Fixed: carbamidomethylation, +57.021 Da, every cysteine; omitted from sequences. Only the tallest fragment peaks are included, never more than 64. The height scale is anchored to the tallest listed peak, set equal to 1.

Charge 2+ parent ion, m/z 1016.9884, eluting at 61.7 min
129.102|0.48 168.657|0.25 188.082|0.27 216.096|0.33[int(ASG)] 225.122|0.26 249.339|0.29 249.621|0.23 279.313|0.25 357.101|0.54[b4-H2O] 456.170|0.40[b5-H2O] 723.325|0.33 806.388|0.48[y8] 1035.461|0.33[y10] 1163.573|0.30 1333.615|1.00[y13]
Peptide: DDGSVLLGLQNDTASGDISR (60%) / none of these (40%)
Precursor neutral mass: 2031.962 Da

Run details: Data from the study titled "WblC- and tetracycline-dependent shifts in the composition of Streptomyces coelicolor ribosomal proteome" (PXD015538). The material is from Streptomyces coelicolor A3(2). Recorded for this sample: strain: A3(2); material: 70S ribosome fraction; genotype: wblC deletion mutant; treatment: tetracycline; dose: 0.25 µg/ml; time: 2 h. Protease used: trypsin. For these measurements the instrument was Q Exactive and fragmentation was done by HCD.